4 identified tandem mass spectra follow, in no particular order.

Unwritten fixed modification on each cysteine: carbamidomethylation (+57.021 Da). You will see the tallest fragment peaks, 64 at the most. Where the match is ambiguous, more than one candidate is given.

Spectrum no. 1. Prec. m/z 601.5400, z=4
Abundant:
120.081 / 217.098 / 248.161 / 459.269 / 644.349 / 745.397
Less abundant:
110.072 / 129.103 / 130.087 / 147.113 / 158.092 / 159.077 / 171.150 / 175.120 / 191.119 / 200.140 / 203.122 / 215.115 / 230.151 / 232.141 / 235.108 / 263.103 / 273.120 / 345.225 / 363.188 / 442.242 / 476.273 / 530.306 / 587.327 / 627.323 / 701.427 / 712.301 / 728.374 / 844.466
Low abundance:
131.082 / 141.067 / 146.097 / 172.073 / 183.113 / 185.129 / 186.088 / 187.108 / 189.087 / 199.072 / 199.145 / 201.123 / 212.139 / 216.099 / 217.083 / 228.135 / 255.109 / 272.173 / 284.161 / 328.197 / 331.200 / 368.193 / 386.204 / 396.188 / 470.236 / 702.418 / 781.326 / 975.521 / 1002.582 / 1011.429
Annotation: 175.120 y_1 +R; 232.141 y_2 +G; 345.225 y_3 +L; 459.269 y_4 +N; 530.306 y_5 +A; 587.327 y_6 +G; 644.349 y_7 +G; 745.397 y_8 +T; 844.466 y_9 +V; 217.083 b_2 +TD; 158.092 y_1-NH3; 215.115 y_2-NH3; 328.197 y_3-NH3; 442.242 y_4-NH3; 627.323 y_7-NH3; 728.374 y_8-NH3; 199.072 b_2-H2O; 368.193 b_6-NH3++; 189.087 a_2; 131.082 internal-TG-CO; 141.067 internal-TG-H2O; 159.077 internal-TG; 172.073 internal-GN; 183.113 internal-VT-H2O; 186.088 internal-AN; 200.140 internal-NL-CO; 201.123 internal-VT; 216.099 internal-TGG; 228.135 internal-NL; 235.108 internal-DF-CO; 255.109 internal-TGN-H2O; 263.103 internal-DF; 273.120 internal-TGN; 386.204 internal-TGNL; 120.081 immonium F
Call: TDFIKFDTGNLCM[Oxidation]VTGGANLGR - probable, 90%
Bonds covered: 10 of 21
Source protein: Small ribosomal subunit protein eS4, X isoform (RPS4X, P62701)

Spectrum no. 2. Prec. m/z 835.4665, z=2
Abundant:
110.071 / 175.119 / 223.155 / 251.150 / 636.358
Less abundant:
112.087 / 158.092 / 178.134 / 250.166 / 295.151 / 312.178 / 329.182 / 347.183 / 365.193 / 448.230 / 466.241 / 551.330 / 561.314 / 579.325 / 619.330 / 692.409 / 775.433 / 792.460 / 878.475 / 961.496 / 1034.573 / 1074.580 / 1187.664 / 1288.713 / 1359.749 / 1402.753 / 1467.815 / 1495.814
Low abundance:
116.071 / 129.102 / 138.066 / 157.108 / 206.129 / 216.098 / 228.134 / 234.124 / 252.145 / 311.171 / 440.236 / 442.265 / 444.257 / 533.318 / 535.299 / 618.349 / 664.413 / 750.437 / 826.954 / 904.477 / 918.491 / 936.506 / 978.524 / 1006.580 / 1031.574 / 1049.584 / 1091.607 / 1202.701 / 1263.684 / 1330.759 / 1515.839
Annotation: 175.119 y_1 +R; 312.178 y_2 +H; 440.236 y_3 +Q; 636.358 y_5 +PV; 792.460 y_6 +R; 978.524 y_8 +GE; 1091.607 y_9 +L; 251.150 b_2 +HL; 365.193 b_3 +N; 466.241 b_4 +T; 579.325 b_5 +L; 692.409 b_6 +L; 878.475 b_8 +GE; 1034.573 b_9 +R; 1495.814 b_13; 157.108 y_1-H2O; 158.092 y_1-NH3; 295.151 y_2-NH3; 619.330 y_5-NH3; 775.433 y_6-NH3; 904.477 y_7-NH3; 961.496 y_8-NH3; 1074.580 y_9-NH3; 1187.664 y_10-NH3; 1288.713 y_11-NH3; 1402.753 y_12-NH3; 1515.839 y_13-NH3; 347.183 b_3-H2O; 448.230 b_4-H2O; 561.314 b_5-H2O; 223.155 a_2; 551.330 a_5; 664.413 a_6; 1006.580 a_9; 1467.815 a_13; 826.954 precursor-NH3++; 216.098 internal-NT; 228.134 internal-LN; 311.171 internal-LNT-H2O; 329.182 internal-LNT; 442.265 internal-LNTL; 110.071 immonium H; 112.087 immonium R-NH3
Call: HLNTLLGERPVQHR - confident, 99%
Bonds covered: 10 of 13
Source protein: Macrophage-capping protein (CAPG, P40121)

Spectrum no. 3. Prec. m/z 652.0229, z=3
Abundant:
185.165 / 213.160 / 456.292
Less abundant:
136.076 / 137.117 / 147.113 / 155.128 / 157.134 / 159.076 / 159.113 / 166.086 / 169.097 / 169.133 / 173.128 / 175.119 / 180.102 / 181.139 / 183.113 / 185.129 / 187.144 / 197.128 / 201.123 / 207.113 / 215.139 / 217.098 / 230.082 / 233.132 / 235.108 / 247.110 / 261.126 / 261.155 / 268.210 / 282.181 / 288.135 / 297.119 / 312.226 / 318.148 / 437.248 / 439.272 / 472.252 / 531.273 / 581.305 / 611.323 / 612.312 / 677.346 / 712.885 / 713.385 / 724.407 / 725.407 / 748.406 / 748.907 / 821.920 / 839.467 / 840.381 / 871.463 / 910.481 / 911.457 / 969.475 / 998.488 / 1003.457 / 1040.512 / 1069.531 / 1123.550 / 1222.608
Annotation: 175.119 y_1 +R; 456.292 y_4 +PAL; 712.885 y_13++; 748.406 y_14++ +A; 821.920 y_15++ +M[Oxidation]; 871.463 y_16++ +V; 581.305 y_16+++; 213.160 b_2 +VI; 312.226 b_3 +V; 185.165 a_2; 282.181 internal-PAL; 318.148 internal-VM[Oxidation]A; 713.385 y_13++ isotope; 748.907 y_14++ isotope
Call: VIVM[Oxidation]AATNRPNSIDPALR - probable, 90%
Bonds covered: 6 of 17
Source protein: Transitional endoplasmic reticulum ATPase (VCP, P55072)

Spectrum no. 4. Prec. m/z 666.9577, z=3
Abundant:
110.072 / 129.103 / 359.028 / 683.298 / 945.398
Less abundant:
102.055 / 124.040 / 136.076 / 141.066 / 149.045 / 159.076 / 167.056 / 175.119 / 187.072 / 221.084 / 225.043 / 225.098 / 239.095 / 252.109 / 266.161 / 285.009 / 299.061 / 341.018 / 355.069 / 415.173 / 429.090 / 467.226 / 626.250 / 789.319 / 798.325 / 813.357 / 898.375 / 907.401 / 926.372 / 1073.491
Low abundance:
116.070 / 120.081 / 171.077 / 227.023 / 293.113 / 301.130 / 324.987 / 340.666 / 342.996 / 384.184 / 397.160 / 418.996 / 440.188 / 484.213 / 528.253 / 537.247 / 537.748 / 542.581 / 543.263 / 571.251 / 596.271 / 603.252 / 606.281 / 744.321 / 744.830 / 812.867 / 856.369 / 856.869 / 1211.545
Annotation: 175.119 y_1 +R; 467.226 y_3 +YE; 596.271 y_4 +E; 683.298 y_5 +S; 798.325 y_6 +D; 945.398 y_7 +F; 1073.491 y_8 +K; 537.247 y_8++; 744.321 y_11++ +NYH; 812.867 y_12++ +H; 856.369 y_13++ +S; 571.251 y_13+++; 187.072 b_2 +GE; 626.250 b_6; 789.319 b_7 +Y; 926.372 b_8 +H; 528.253 y_8-H2O++; 898.375 y_14-NH3++; 159.076 a_2; 225.098 internal-SH; 252.109 internal-HN; 266.161 internal-HK; 293.113 internal-EY; 301.130 internal-YH; 415.173 internal-HNY; 440.188 internal-TSHN; 102.055 immonium E; 110.072 immonium H; 120.081 immonium F; 136.076 immonium Y; 537.748 y_8++ isotope; 856.869 y_13++ isotope
Call: GETSHNYHKFDSEYER - confident, 99%
Bonds covered: 13 of 15
Source protein: Matrin-3 (MATR3, P43243)

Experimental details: Sample origin: Homo sapiens. Tandem mass spectra were obtained by HCD.